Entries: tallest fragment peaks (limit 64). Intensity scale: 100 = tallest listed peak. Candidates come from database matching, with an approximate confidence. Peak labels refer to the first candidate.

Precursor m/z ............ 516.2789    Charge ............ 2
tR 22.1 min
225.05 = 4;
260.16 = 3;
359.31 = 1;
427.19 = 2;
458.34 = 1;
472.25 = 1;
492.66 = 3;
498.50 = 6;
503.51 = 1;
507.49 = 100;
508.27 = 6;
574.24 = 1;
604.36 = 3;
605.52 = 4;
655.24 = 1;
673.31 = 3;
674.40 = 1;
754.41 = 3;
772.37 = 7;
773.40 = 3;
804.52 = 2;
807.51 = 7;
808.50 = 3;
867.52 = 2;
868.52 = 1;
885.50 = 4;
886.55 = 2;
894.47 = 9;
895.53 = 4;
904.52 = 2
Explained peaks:
* 225.05 = b2
* 260.16 = y2
* 359.31 = y3
* 427.19 = b4
* 507.49 = precursor-H2O^2
* 574.24 = b5
* 605.52 = y5
* 673.31 = b6
* 674.40 = b6 13C
* 754.41 = b7-H2O
* 772.37 = b7
* 773.40 = b7 13C
* 807.51 = y7
* 808.50 = y7 13C
* 885.50 = b8
* 886.55 = b8 13C
* 894.47 = y8
* 895.53 = y8 13C
Assignment: HSSDFVVIK (99%)
Modifications: none; Molecular formula: C47H74N12O14; Precursor mass error: -1.5 ppm; Share of listed intensity explained: 84%; Bonds covered: 7 of 8; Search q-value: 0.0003; Source protein: Transcription attenuation protein MtrB (mtrB, P19466); Taxon: Bacillus subtilis; Observed mass: 1030.543 Da; Residues whose order the peaks leave open: S3-D4

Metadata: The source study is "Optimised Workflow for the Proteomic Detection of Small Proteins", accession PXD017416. The sample was taken from Bacillus subtilis subsp. subtilis str. 168. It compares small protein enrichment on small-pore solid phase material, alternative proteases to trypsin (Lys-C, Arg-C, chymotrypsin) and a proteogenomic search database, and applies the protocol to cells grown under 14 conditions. Sample conditions: strain: 168 trp+; material: cells (intracellular proteins); extract: Lys-C digest; method: LTQ Orbitrap Elite, CID. Proteolytic enzyme: trypsin. Fragmentation method: CID. Fragment m/z values are accurate only to about 0.5.